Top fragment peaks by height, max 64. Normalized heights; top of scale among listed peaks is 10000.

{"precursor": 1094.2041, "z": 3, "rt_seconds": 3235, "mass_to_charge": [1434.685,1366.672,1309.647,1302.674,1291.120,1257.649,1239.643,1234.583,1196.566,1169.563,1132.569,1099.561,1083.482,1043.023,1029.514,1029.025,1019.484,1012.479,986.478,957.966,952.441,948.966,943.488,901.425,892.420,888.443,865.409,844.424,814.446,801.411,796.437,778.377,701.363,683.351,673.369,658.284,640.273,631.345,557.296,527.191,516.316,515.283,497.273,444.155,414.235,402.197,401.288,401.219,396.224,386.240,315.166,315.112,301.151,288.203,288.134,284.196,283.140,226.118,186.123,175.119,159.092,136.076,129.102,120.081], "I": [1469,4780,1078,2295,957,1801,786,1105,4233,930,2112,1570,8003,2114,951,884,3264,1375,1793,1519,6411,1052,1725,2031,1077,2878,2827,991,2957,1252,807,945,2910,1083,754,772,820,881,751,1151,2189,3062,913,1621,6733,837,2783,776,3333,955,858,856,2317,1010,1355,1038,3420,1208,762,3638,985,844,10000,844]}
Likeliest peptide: GDKITWIEGKEPGC(+57.02)ETIGLLMSSM(+15.99)DDLIR
Confidence in the match: 0.99
Chemical formula: C140H230N36O48S3
Theoretical neutral mass: 3279.5825 Da
Precursor mass error: +2.4 ppm
Bonds covered: 20 of 28
Order taken from the database: G1-K3, G9-E11, P12-T16
Fragment matches: immonium W (159.092) | y1 (175.119) | GK internal (186.123) | b3-H2O (283.140) | IGL internal (284.196) | TW internal (288.134) | y2 (288.203) | b3 (301.151) | PGC(+57.02) internal (315.112) | EGK internal (315.166) | a4 (386.240) | b4-H2O (396.224) | ITW internal (401.219) | y3 (401.288) | b4 (414.235) | EPGC(+57.02) internal (444.155) | b5-H2O (497.273) | b5 (515.283) | y4 (516.316) | y5 (631.345) | PGC(+57.02)ETI internal (658.284) | a6 (673.369) | b6-H2O (683.351) | b6 (701.363) | y6 (778.377) | b7-H2O (796.437) | y7-CH4SO (801.411) | b7 (814.446) | y7 (865.409) | y8-CH4SO (888.443) | b16-H2O++ (892.420) | b16++ (901.425) | b8 (943.488) | b17-H2O++ (948.966) | y8 (952.441) | b17++ (957.966) | b18++ (986.478) | y18++ (1012.479) | y9-CH4SO (1019.484) | b19++ (1043.023) | y9 (1083.482) | b20++ (1099.561) | y10-CH4SO (1132.569) | y21++ (1169.563) | y10 (1196.566) | b11-H2O (1239.643) | b11 (1257.649) | y12-CH4SO (1302.674) | y11 (1309.647) | y12 (1366.672)

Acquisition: The sample was prepared from Homo sapiens. Sample conditions: strain: HEK293T; medium: DMEM with 10% fetal calf serum and 2 mM glutamine; method: Q Exactive, HCD, label-free. Enzymatic digestion was performed using trypsin. The data were collected using HCD fragmentation.